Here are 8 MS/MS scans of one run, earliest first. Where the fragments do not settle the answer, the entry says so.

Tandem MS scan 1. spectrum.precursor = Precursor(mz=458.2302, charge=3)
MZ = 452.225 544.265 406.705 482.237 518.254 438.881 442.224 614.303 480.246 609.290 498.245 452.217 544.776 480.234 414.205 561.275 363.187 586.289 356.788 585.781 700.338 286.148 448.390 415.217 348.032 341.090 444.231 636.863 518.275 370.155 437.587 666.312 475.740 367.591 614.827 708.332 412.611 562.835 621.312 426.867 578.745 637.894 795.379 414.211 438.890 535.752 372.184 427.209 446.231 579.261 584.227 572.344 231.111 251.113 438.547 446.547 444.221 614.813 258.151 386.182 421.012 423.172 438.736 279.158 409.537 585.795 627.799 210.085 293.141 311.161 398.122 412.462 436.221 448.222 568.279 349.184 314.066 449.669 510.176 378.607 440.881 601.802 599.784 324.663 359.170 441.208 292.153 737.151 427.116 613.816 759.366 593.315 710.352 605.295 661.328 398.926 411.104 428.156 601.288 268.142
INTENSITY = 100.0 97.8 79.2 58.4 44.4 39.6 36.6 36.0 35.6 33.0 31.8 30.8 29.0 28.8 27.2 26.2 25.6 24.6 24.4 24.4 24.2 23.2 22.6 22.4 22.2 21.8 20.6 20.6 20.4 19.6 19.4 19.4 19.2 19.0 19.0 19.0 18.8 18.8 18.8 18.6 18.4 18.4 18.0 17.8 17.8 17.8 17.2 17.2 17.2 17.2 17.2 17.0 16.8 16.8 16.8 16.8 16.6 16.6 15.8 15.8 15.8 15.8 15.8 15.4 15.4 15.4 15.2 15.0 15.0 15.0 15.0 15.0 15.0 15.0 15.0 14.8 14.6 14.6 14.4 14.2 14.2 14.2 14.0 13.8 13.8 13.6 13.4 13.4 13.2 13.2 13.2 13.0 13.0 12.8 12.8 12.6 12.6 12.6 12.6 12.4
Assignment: [Acetyl]-SRQFSSRSGYR
P(correct): 90%
Mods: acetylation on the N-terminus; Formula: C57H89N21O19; Precursor error: +3.2 ppm; Intensity explained: 33%; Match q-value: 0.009
Fragment ions:
452.225,prec-H2O³⁺
544.265,y9²⁺
406.705,y7²⁺
482.237,y4
518.254,b9²⁺
480.234,y8²⁺
561.275,b4
363.187,y6²⁺
286.148,b2
415.217,y10³⁺
708.332,y6-NH3
621.312,y5-NH3
795.379,y7-NH3
414.211,b3
535.752,y9-NH3²⁺
446.231,b7²⁺
258.151,a2
311.161,y5-NH3²⁺
599.784,b10²⁺
324.663,b5²⁺
359.170,b6-H2O²⁺
613.816,y10-NH3²⁺
268.142,b2-H2O

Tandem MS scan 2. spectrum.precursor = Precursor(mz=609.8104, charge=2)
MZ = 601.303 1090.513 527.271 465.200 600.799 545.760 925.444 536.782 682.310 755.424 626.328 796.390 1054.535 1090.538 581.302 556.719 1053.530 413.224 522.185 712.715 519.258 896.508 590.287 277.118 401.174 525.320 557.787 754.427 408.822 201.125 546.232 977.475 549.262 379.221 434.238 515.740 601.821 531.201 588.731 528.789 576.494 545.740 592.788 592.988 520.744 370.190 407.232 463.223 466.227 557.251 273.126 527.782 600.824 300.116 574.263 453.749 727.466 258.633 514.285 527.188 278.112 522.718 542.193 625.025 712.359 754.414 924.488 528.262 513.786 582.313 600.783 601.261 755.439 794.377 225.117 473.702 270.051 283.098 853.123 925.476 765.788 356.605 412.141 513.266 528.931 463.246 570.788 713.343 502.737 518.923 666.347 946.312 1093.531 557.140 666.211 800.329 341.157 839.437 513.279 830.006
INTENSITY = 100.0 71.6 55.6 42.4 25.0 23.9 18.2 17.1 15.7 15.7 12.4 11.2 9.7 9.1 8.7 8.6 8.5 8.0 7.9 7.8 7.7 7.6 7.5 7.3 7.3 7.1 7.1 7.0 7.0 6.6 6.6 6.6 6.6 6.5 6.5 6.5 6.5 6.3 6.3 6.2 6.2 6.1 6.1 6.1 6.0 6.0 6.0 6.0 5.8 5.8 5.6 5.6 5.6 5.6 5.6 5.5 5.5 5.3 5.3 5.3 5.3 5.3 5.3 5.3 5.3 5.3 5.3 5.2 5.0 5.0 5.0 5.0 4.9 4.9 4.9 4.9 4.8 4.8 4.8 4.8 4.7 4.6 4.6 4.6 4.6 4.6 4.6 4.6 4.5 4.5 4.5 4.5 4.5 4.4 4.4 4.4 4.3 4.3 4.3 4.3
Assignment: unassigned

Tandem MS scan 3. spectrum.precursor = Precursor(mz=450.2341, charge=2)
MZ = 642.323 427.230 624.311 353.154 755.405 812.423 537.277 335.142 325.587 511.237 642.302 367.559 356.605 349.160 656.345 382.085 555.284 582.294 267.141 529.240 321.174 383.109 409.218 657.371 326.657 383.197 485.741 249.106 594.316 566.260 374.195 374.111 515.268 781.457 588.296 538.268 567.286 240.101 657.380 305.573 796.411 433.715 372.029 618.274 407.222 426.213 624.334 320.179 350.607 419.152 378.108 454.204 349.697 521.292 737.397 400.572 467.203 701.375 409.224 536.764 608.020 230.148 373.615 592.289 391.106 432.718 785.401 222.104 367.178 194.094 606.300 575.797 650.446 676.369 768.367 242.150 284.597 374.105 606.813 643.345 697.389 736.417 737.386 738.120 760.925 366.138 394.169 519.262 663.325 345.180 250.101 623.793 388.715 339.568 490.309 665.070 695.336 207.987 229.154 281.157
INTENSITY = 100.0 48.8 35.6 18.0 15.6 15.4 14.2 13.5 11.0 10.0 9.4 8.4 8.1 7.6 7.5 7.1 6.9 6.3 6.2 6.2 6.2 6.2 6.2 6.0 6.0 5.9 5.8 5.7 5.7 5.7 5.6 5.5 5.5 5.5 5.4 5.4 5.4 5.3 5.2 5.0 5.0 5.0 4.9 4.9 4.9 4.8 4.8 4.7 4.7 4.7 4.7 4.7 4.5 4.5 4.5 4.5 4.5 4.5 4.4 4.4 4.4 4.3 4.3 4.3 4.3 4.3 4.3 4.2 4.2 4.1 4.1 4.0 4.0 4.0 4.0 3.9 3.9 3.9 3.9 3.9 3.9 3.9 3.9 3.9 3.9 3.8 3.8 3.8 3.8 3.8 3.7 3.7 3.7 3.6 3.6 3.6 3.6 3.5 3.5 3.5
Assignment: SGLSQHTGL
P(correct): 98%
Mods: none; Formula: C37H62N12O14; Precursor error: +3.1 ppm; Intensity explained: 41%; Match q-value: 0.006
Fragment ions:
642.323,y6
427.230,y4
624.311,y6-H2O
353.154,internal-SQH
755.405,y7
812.423,y8
537.277,y5-H2O
555.284,y5
409.218,y4-H2O
538.268,y5-NH3
454.204,internal-SQHT
737.397,y7-H2O
230.148,a3
592.289,b6-H2O
768.367,b8
345.180,b4

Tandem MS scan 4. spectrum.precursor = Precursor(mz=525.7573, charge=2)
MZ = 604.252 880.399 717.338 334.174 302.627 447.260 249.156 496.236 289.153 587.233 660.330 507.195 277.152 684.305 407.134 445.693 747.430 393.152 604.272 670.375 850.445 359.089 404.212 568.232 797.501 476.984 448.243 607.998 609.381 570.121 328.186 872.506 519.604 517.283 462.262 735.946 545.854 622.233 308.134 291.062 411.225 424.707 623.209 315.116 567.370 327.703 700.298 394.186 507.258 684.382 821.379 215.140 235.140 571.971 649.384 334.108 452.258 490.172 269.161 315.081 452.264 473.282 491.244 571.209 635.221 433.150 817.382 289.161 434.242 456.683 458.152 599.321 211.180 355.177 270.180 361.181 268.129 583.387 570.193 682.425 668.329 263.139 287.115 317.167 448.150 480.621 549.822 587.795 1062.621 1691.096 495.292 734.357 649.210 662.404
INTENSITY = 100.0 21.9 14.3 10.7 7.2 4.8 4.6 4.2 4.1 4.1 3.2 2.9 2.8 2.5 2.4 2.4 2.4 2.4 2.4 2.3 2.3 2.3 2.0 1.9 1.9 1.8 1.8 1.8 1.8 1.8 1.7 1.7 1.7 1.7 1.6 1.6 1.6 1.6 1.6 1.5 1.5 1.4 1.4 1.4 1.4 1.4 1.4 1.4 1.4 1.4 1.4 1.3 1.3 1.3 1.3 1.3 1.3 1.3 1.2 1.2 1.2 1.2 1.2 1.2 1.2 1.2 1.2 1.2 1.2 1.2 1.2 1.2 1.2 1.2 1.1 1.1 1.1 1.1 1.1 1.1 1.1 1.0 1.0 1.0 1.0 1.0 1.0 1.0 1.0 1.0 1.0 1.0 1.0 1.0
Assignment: AVYLPNCDR
P(correct): 95%
Mods: none; Formula: C45H71N13O14S; Precursor error: +3.5 ppm; Intensity explained: 58%; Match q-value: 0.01
Fragment ions:
604.252,y5
880.399,y7
717.338,y6
334.174,b3
302.627,y5²⁺
447.260,b4
587.233,y5-NH3
507.195,y4
277.152,internal-YL
393.152,y3
700.298,y6-NH3
490.172,y4-NH3
263.139,internal-VY

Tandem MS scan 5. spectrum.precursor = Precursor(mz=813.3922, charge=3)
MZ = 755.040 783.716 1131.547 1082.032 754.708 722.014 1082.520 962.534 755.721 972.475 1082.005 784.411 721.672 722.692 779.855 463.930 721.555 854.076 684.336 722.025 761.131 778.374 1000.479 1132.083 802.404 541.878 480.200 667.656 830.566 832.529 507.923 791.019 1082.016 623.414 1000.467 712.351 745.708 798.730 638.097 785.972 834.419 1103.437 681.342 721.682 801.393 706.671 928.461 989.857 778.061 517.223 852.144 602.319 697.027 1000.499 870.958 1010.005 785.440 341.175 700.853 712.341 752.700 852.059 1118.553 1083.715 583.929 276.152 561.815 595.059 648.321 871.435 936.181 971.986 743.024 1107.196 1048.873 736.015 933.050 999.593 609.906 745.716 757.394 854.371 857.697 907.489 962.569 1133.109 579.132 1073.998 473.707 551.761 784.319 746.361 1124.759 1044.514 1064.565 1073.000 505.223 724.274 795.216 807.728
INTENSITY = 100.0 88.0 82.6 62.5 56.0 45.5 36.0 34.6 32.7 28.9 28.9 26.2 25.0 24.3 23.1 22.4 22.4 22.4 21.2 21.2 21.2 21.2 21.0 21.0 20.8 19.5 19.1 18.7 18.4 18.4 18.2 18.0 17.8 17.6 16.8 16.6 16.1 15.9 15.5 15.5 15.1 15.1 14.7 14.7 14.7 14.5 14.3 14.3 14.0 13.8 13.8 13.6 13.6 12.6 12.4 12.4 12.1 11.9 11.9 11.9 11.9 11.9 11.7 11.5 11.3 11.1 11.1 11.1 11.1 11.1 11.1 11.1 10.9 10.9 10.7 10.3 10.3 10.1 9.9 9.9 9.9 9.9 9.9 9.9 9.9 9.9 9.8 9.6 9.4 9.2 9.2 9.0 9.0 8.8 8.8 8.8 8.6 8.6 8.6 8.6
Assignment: DESGKGKGIAGRQDILDDSGYVSA
P(correct): 90%
Mods: none; Formula: C101H164N30O40; Precursor error: -7.1 ppm; Intensity explained: 15%; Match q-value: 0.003
Fragment ions:
1131.547,b22²⁺
1082.520,b21²⁺ 13C
684.336,b7-H2O
1000.479,b20²⁺
1082.016,b21²⁺
928.461,b18²⁺
517.223,b5
1000.499,b11
870.958,b17²⁺
276.152,y3
971.986,b19²⁺
1073.000,b21-H2O²⁺
807.728,prec-NH3³⁺

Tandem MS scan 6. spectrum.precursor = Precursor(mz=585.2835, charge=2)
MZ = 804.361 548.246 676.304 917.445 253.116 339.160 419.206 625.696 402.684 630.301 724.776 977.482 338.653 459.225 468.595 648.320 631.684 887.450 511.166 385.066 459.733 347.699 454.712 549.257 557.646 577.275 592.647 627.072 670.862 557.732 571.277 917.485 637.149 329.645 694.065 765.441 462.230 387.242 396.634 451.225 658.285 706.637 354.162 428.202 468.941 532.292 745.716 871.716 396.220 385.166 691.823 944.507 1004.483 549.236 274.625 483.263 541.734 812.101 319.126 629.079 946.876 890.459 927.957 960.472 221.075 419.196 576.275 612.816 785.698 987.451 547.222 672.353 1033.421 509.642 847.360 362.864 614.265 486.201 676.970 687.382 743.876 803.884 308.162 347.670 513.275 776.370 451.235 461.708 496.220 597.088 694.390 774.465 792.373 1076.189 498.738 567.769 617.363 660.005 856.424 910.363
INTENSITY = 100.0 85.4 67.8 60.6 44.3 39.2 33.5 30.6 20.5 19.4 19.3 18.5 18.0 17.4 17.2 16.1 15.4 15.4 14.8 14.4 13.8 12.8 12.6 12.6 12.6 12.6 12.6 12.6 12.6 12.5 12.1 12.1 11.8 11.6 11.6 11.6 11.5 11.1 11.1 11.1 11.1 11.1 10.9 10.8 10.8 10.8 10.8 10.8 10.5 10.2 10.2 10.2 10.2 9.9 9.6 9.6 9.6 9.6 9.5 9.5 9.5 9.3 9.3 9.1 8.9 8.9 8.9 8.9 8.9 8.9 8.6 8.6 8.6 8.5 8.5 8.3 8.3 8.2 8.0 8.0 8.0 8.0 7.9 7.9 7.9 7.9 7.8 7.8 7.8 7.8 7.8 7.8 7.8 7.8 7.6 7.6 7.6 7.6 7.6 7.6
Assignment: RDFEQQLSF
P(correct): 85%
Mods: none; Formula: C52H76N14O17; Precursor error: +1.0 ppm; Intensity explained: 36%; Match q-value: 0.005
Fragment ions:
804.361,b6
548.246,b4
676.304,b5
917.445,b7
253.116,y2
419.206,b3
402.684,b6²⁺
338.653,b5²⁺
459.225,b7²⁺
329.645,b5-H2O²⁺
658.285,b5-H2O
1004.483,b8
274.625,b4²⁺
576.275,prec-H2O²⁺
987.451,b8-NH3
776.370,a6

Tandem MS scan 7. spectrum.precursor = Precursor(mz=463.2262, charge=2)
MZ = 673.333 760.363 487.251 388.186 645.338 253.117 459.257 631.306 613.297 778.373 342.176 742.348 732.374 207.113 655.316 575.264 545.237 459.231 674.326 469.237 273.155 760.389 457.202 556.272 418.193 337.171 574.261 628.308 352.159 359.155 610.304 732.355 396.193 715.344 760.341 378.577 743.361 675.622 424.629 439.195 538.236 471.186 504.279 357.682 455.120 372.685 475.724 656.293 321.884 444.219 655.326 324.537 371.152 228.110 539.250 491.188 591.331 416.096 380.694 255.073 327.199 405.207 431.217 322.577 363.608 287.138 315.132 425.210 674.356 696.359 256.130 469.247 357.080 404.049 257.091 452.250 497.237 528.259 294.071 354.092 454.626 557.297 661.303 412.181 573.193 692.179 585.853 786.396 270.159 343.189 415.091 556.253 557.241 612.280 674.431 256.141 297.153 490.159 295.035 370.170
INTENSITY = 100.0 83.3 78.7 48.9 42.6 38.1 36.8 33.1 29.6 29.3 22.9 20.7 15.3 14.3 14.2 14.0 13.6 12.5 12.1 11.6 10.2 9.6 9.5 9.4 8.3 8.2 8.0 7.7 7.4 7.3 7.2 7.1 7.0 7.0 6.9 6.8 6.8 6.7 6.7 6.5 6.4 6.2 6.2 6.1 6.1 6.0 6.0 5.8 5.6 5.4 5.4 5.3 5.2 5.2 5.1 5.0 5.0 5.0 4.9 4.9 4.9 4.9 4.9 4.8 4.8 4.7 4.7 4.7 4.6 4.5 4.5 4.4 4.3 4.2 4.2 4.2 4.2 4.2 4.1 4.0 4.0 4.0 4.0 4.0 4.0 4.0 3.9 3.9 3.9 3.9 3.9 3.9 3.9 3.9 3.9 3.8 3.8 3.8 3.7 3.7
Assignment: KGSDVWSF
P(correct): 90%
Mods: none; Formula: C43H60N10O13; Precursor error: +4.0 ppm; Intensity explained: 48%; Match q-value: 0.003
Fragment ions:
673.333,b6
760.363,b7
487.251,b5
388.186,b4
645.338,a6
253.117,y2
459.257,a5
742.348,b7-H2O
655.316,b6-H2O
469.237,b5-H2O
273.155,b3
337.171,b6²⁺
359.155,internal-GSDV
439.195,y3
656.293,b6-NH3
371.152,b4-NH3
256.130,b3-NH3
370.170,b4-H2O

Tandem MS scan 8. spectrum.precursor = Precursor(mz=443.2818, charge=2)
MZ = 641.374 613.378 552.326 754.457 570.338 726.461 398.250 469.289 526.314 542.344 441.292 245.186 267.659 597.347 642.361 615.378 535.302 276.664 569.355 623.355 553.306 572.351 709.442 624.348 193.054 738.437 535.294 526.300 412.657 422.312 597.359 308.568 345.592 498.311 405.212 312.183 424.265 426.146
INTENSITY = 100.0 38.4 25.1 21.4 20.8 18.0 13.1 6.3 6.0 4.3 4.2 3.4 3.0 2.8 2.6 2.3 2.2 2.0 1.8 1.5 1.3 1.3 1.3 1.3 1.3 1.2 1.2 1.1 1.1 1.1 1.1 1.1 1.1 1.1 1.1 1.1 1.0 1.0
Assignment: RGLAATALL
P(correct): 90%
Mods: none; Formula: C39H72N12O11; Precursor error: +5.3 ppm; Intensity explained: 87%; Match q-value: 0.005
Fragment ions:
641.374,b7
613.378,a7
552.326,b6-H2O
754.457,b8
570.338,b6
726.461,a8
398.250,b4
469.289,b5
542.344,a6
441.292,a5
245.186,y2
276.664,b6-H2O²⁺
553.306,b6-NH3
624.348,b7-NH3
312.183,b7-H2O²⁺

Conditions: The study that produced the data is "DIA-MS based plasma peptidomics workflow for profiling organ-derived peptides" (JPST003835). The sample derives from Mus musculus. Peptides analyzed as is, no protease digest. The mass spectrometer used for acquisition was timsTOF HT.